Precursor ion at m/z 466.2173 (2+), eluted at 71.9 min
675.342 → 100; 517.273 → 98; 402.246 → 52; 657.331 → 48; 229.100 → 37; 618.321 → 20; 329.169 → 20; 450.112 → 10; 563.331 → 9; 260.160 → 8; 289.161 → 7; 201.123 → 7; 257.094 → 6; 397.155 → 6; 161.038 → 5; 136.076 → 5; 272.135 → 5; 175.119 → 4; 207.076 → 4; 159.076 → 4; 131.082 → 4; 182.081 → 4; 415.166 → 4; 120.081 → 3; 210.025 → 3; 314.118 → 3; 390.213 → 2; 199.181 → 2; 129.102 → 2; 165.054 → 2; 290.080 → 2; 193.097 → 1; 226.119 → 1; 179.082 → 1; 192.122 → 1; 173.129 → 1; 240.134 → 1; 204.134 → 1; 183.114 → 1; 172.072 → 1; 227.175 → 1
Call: C(pyrocam)IGTDLNR 0.75
Measured neutral mass: 930.420 Da
Marked peaks: y1 (175.119) | y2 (289.161) | y3 (402.246) | y4 (517.273) | y5 (618.321) | y6 (675.342) | b2 (257.094) | b3 (314.118) | b4 (415.166) | y2-NH3 (272.135) | y6-H2O (657.331) | y6-H2O++ (329.169) | b4-H2O (397.155) | a2 (229.100) | int. GT-CO (131.082) | int. GT (159.076)

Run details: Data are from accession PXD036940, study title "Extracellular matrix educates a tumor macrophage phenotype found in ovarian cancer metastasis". Taxon: Homo sapiens. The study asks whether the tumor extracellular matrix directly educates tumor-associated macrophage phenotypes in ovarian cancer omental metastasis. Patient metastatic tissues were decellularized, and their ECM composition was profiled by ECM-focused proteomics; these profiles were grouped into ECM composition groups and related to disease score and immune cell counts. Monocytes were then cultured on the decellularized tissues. Conditions of this sample: clinical group: ovarian cancer metastasis; extract: ECM enrichment, urea solubilization, trypsin digest. Proteins were cut into peptides with trypsin. Instrument = Q Exactive.